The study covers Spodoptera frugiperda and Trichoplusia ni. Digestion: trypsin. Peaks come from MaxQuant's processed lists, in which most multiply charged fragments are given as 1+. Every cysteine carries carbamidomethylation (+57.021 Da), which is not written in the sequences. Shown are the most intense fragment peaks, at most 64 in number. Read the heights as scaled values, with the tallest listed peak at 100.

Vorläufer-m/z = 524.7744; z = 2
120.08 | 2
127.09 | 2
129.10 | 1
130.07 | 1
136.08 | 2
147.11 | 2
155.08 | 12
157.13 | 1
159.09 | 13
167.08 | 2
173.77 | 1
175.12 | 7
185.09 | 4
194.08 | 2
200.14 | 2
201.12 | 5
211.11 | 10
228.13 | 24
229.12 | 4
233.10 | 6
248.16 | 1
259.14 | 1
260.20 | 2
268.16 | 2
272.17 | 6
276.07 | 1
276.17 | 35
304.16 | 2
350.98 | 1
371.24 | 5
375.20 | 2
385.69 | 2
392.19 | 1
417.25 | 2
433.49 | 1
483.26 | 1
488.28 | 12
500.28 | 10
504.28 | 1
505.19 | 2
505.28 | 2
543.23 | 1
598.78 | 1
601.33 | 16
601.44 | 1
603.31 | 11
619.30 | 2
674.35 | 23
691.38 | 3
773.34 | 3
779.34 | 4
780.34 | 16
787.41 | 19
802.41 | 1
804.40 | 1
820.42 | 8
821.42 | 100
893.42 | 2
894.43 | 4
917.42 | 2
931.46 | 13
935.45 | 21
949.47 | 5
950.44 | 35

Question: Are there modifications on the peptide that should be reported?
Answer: No, none.

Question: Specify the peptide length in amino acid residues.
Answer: 9 amino acid residues.

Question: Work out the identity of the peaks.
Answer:
imm. F	120.08
y(1)+	175.12
a(2)+	200.14
b(2)-NH3+	211.11
b(2)+	228.13
y(2)+	304.16
b(3)+	375.20
y(3)+	417.25
y(4)+	488.28
y(5)+	603.31
y(6)+	674.35
y(7)+	821.42
y(8)-H2O+	931.46
y(8)+	949.47

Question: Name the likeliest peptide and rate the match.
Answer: VQFADALER
Est. probability: 0.99

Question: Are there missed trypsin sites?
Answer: None.

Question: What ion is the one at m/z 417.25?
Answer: m/z 417.25 is labelled y(3)+, which refers to the last 3 residues (LER), charge 1+.

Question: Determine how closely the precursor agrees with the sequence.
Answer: With a calculated m/z of 524.7747, the error comes to -0.6 ppm.